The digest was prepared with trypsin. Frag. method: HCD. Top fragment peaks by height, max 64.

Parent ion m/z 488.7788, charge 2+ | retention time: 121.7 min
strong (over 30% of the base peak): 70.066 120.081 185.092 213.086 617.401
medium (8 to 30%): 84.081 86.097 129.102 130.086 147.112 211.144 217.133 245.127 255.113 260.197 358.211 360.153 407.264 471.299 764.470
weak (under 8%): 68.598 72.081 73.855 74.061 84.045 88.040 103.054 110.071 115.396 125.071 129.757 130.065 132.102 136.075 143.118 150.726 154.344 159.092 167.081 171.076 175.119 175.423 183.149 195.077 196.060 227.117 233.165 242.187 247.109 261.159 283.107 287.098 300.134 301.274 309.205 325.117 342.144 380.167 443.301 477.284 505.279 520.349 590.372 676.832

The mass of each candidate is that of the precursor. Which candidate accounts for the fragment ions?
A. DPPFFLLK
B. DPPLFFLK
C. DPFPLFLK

C, sequence DPFPLFLK. Matched fragment ions of the b and y series: 5 for A, 5 for B and 9 for C.

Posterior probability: 99%
Marked peaks:
* 120.081 = imm. F
* 617.401 = y5
* 185.092 = a2
* 70.066 = imm. P
* 213.086 = b2
* 358.211 = internal-FPL
* 86.097 = imm. L/I
* 217.133 = internal-PF-CO
* 147.112 = y1
* 407.264 = y3
* 211.144 = internal-PL
* 129.102 = y1-H2O
* 130.086 = y1-NH3
* 764.470 = y6
* 260.197 = y2
* 471.299 = internal-PLFL
* 84.081 = imm. K-NH3
* 360.153 = b3
* 245.127 = internal-PF
* 183.149 = internal-PL-CO
* 520.349 = y4
* 88.040 = a1
* 195.077 = b2-H2O
* 261.159 = internal-LF
* 342.144 = b3-H2O
* 505.279 = internal-FPLF
* 233.165 = internal-LF-CO
* 242.187 = y2-H2O
* 309.205 = y5^2